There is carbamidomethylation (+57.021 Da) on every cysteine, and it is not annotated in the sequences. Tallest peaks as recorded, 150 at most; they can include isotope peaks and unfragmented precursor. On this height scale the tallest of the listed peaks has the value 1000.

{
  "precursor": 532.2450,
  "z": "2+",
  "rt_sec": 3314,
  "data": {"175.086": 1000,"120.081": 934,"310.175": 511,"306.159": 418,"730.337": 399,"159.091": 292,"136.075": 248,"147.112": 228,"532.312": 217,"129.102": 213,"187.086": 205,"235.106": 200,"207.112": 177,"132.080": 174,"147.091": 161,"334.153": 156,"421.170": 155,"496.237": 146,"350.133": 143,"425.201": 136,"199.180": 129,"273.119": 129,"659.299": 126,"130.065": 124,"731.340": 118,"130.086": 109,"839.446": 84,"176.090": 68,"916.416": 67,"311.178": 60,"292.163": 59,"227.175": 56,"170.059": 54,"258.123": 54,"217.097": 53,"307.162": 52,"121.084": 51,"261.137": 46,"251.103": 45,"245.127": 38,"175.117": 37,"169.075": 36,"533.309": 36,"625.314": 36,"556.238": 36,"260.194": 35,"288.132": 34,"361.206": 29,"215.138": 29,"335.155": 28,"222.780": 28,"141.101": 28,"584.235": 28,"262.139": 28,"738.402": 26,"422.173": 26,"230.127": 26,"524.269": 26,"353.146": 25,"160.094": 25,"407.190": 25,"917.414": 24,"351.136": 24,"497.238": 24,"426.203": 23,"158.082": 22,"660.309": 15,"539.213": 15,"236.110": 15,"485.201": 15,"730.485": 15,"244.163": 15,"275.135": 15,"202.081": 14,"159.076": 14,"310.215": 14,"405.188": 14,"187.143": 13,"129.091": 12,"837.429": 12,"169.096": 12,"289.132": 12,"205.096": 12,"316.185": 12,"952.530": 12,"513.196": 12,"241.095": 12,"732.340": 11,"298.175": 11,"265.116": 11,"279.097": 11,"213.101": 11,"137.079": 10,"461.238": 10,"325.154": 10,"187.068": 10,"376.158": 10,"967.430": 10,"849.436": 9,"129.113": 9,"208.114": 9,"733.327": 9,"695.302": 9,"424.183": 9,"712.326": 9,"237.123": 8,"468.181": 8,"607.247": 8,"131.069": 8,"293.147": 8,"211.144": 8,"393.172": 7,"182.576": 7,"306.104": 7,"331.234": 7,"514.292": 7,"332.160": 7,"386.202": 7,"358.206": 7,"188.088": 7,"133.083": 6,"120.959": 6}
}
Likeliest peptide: FWAYADYK (secure)
Formula: C54H66N10O13 | Calculated mass: 1062.4811 Da | Error: -5.3 ppm | Share of listed intensity explained: 61% | Cleavages seen: 7 of 7 | Taxon: Mus musculus | Precursor neutral mass: 1062.475 Da
Annotated peaks: 120.081 imm F, 121.084 imm F iso1, 129.102 y1-H2O, 130.086 y1-NH3, 136.075 imm Y, 137.079 imm Y iso1, 147.112 y1, 159.076 internal AD-CO, 159.091 imm W, 160.094 imm W iso1, 187.068 internal AD, 207.112 internal AY-CO, 208.114 internal AY-CO iso1, 230.127 internal WA-CO, 235.106 internal AY, 236.110 internal AY iso1, 251.103 internal DY-CO, 258.123 internal WA, 279.097 internal DY, 292.163 y2-H2O, 293.147 y2-NH3, 306.159 a2, 307.162 a2 iso1, 310.175 y2, 311.178 y2 iso1, 334.153 b2, 335.155 b2 iso1, 350.133 internal YAD, 351.136 internal YAD iso1, 405.188 b3, 407.190 y3-H2O, 421.170 internal AYAD, 422.173 internal AYAD iso1, 425.201 y3, 426.203 y3 iso1, 496.237 y4, 497.238 y4 iso1, 513.196 internal YADY, 659.299 y5, 660.309 y5 iso1, 712.326 y6-H2O, 730.337 y6, 731.340 y6 iso1, 732.340 y6 iso2, 916.416 y7, 917.414 y7 iso1

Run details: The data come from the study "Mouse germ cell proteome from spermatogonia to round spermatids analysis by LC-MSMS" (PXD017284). Sample from Mus musculus. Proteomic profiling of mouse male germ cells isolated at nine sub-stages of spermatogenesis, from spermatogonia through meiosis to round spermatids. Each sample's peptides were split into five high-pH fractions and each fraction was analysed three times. Conditions of this sample: material: male germ cells; fraction: fraction 4. Digested with trypsin. Instrument: Q Exactive HF (fragmentation by HCD).